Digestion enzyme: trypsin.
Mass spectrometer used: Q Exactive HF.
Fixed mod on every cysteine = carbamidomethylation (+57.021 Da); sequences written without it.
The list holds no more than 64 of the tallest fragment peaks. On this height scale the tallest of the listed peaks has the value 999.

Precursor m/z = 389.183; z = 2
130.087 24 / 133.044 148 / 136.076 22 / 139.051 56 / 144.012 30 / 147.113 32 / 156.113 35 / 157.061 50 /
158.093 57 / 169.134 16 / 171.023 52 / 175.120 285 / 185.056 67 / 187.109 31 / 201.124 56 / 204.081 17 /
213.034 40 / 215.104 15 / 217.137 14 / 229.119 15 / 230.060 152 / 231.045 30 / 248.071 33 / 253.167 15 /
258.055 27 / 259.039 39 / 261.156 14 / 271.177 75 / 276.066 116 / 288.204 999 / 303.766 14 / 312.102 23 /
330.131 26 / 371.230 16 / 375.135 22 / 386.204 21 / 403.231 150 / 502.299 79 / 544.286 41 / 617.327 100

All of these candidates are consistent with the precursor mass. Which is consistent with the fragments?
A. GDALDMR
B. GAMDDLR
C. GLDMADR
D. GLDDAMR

Which one? B, GAMDDLR. Tally of matched b and y ions: 1 for A, 4 for B, 1 for C and 1 for D.

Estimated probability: 0.90
Peak assignments: 158.093 = y1-NH3, 175.120 = y1, 201.124 = internal-DL-CO, 229.119 = internal-DL, 271.177 = y2-NH3, 288.204 = y2, 375.135 = b4, 386.204 = y3-NH3, 403.231 = y3